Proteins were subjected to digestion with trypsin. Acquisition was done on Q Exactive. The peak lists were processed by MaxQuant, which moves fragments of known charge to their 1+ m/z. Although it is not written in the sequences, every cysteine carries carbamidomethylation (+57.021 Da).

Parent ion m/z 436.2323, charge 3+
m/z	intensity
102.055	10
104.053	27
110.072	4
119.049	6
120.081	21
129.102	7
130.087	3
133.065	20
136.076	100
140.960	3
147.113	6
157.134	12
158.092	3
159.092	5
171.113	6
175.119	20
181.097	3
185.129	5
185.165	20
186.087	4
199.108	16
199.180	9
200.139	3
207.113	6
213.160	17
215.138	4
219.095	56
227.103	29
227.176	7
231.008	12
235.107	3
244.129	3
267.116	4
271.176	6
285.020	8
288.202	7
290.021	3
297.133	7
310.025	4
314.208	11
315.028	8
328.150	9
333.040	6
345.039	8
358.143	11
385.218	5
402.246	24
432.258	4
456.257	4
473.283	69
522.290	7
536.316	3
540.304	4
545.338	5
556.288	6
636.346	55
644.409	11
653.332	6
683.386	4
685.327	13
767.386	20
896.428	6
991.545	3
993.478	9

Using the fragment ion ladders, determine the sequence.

The precursor, m/z 436.2323 with charge state 3+, has neutral mass 1305.675 Da.

y ladder, starting at 19.018 for water plus a proton, read from the C-terminus:
y1 175.119: +156.101 = R
y2 288.202: +113.083 = L/I
y3 402.246: +114.044 = N
y4 473.283: +71.037 = A
y5 636.346: +163.063 = Y
y6 767.386: +131.040 = M
y7 896.428: +129.042 = E
y8 993.478: +97.050 = P
How far from the last y ion to MH+? 313.20 = residues not identified by this step

From a start of one proton (1.007), the b ions read from the N-terminal end:
b2 213.160: +212.153 = possibly L/I + V (order not shown)
b3 314.208: +101.048 = T
b5 540.304: +226.096 = possibly E + P (order not shown)

That gives [212.153 Da]TPEMYANLR; these steps do not settle the rest. Read L as L or I.

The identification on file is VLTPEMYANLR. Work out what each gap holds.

212.153: VL, 212.152 by calculation
Its calculated mass is 1305.675 Da, and the precursor gives 1305.675.

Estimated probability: 0.99
Marked peaks: {"102.055": "immonium E", "104.053": "immonium M", "136.076": "immonium Y", "158.092": "y1-NH3", "171.113": "int(TP-CO)", "175.119": "y1", "181.097": "int(TP-H2O)", "185.165": "a2", "186.087": "int(AN)", "199.108": "int(TP)", "207.113": "int(YA-CO)", "213.160": "b2", "215.138": "int(LT)", "227.103": "int(PE)", "235.107": "int(YA)", "271.176": "y2-NH3", "288.202": "y2", "314.208": "b3", "328.150": "int(TPE)", "358.143": "int(PEM)", "385.218": "y3-NH3", "402.246": "y3", "456.257": "y4-NH3", "473.283": "y4", "522.290": "b5-H2O", "540.304": "b5", "636.346": "y5", "653.332": "b6-H2O", "767.386": "y6", "896.428": "y7", "993.478": "y8"}